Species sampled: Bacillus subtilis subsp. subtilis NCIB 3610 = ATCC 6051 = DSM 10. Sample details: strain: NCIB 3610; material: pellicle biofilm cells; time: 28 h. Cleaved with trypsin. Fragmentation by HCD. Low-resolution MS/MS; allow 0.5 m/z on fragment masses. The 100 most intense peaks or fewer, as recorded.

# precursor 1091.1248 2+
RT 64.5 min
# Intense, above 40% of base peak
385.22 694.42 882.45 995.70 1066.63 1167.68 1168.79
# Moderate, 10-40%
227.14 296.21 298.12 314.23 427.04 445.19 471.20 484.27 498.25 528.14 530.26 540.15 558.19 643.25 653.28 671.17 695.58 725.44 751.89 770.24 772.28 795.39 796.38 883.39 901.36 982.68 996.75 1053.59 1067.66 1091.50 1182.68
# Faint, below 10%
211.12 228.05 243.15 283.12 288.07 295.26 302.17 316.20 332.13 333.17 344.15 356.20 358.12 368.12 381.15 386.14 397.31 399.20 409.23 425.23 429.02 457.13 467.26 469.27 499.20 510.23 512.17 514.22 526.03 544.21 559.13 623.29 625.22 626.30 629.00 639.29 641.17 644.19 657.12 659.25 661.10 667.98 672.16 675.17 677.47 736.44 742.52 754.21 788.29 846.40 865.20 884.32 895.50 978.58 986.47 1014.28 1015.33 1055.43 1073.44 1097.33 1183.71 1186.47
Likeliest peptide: LLEDSLTEITALSTPIVPIR - confident
Mods: none
Chemical formula: C98H169N23O32
Theoretical neutral mass: 2180.2304 Da
Error: +2.1 ppm
Matched intensity: 63%
Bond coverage: 16 of 19
Measured neutral mass: 2180.235 Da
Order taken from the database: P15-I16, I19-R20
Annotation:
y2: 288.07
y3: 385.22
y4: 484.27
y6: 694.42
y7: 795.39
y8: 882.45
y9: 995.70
y10: 1066.63
y11: 1167.68
b2: 227.14
b3: 356.20
b4: 471.20
b5: 558.19
b6: 671.17
b7: 772.28
b8: 901.36
b11: 1186.47
y3-NH3: 368.12
y4-NH3: 467.26
y6-NH3: 677.47
y9-NH3: 978.58
b5-H2O: 540.15
b6-H2O: 653.28
a5: 530.26
a6: 643.25
a9: 986.47
y3 M+1: 386.14
b5 M+1: 559.13
b6 M+1: 672.16
y6 M+1: 695.58
y7 M+1: 796.38
y8 M+1: 883.39
y9 M+1: 996.75
y10 M+1: 1067.66
y11 M+1: 1168.79